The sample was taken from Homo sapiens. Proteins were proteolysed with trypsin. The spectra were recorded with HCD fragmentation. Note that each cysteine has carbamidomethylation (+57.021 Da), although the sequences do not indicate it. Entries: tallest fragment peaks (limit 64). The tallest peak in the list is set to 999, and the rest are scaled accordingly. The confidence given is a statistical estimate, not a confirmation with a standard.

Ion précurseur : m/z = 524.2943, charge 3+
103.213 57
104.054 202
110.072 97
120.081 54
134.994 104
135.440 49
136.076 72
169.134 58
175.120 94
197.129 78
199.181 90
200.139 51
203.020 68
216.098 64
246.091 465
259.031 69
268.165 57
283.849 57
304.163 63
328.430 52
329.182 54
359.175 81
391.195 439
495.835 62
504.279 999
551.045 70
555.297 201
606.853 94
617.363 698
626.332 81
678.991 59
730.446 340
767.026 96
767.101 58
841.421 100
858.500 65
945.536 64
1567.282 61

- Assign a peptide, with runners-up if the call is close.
  MNLPVASQLIISER
P(correct): 99%
Next best: n/a

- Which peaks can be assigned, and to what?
  175.120 y1
304.163 y2
391.195 y3
504.279 y4
617.363 y5
730.446 y6
858.500 y7
945.536 y8
606.853 y11 2+
246.091 b2
359.175 b3
555.297 b5
626.332 b6
841.421 b8
169.134 int PV-CO
197.129 int PV
216.098 int SQ
268.165 int PVA
329.182 int SQL
104.054 immonium M